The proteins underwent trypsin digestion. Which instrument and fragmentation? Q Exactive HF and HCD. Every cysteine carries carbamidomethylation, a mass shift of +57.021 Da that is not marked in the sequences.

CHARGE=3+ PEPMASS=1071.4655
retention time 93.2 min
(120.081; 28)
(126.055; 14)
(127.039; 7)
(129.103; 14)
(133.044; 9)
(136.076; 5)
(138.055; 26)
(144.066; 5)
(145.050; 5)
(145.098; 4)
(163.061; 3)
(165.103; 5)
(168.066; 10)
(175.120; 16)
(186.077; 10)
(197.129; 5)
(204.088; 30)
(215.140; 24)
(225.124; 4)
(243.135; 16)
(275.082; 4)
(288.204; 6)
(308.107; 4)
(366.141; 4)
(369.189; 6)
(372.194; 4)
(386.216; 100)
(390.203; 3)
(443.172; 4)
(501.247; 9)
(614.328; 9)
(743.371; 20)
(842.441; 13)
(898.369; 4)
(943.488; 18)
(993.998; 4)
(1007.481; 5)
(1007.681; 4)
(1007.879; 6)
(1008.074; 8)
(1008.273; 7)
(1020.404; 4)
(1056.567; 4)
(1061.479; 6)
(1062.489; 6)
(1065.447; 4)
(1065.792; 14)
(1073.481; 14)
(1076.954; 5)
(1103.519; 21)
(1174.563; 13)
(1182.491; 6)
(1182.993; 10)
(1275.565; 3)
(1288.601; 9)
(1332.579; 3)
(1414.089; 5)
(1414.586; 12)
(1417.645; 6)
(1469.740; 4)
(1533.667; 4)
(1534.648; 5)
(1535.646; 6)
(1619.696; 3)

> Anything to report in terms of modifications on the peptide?
None.

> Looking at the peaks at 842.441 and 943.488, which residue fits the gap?
Peak-to-peak difference 101.047; matches threonine (T), residue mass 101.048.

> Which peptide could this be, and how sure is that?
ELFCNGKPDCKDESDENACTVELDPNR (prob. 99%)

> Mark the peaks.
imm F = 120.081 | imm C(cam) = 133.044 | y1 = 175.120 | a2 = 215.140 | b2-H2O = 225.124 | b2 = 243.135 | int. CN = 275.082 | int. FC = 308.107 | y3-NH3 = 369.189 | y3 = 386.216 | b3 = 390.203 | y4 = 501.247 | y5 = 614.328 | y6 = 743.371 | y7 = 842.441 | b15++ = 898.369 | y8 = 943.488 | b9 = 1061.479 | b9 isotope = 1062.489 | parent-NH3+++ = 1065.792 | y9 = 1103.519 | y10 = 1174.563 | y20++ = 1182.491 | y20++ isotope = 1182.993 | y11 = 1288.601 | b11-NH3 = 1332.579 | b24++ = 1414.089 | b24++ isotope = 1414.586 | y12 = 1417.645 | y26-NH3++ = 1533.667 | y14 = 1619.696